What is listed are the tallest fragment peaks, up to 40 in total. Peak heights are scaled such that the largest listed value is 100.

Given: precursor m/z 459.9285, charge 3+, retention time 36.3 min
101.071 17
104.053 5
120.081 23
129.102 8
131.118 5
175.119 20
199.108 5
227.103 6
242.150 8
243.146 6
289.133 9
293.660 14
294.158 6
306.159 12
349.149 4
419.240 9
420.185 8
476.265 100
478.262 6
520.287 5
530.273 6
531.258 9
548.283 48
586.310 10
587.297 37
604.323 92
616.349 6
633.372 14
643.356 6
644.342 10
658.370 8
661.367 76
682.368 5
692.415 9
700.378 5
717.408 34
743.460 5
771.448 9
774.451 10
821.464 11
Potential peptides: {"KNSFAILQGLMR": "high, 99%"}
PTMs: none
Chemical formula: C61H104N18O16S
Precursor error: +2.8 ppm
Cleavages seen: 8 of 11
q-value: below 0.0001
Protein's organism: Akkermansia muciniphila
Measured neutral mass: 1376.764 Da
Order taken from the database: K1-N2, S3-A5
Interpreted peaks:
101.071 17 imm Q
104.053 5 imm M
120.081 23 imm F
129.102 8 ?
131.118 5 ?
175.119 20 y(1)
199.108 5 ?
227.103 6 ?
242.150 8 int(LQ)
243.146 6 b(2)
289.133 9 y(2)-17
293.660 14 ?
294.158 6 ?
306.159 12 y(2)
349.149 4 int(NSF)
419.240 9 y(3)
420.185 8 int(NSFA)
476.265 100 y(4)
478.262 6 ?
520.287 5 a(5)
530.273 6 b(5)-18
531.258 9 b(5)-17
548.283 48 b(5)
586.310 10 ?
587.297 37 y(5)-17
604.323 92 y(5)
616.349 6 ?
633.372 14 a(6)
643.356 6 b(6)-18
644.342 10 b(6)-17
658.370 8 ?
661.367 76 b(6)
682.368 5 ?
692.415 9 ?
700.378 5 y(6)-17
717.408 34 y(6)
743.460 5 ?
771.448 9 ?
774.451 10 b(7)
821.464 11 ?

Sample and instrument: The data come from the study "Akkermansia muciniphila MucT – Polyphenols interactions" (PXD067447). Sample: Akkermansia muciniphila ATCC BAA-835. Experimental condition: strain: MucT (ATCC BAA-835); material: cells; medium: basal medium; treatment: vehicle control; time: 21 h. Proteins were proteolysed with trypsin. The measurements used Orbitrap Exploris 480 as the mass spectrometer and HCD for fragmentation.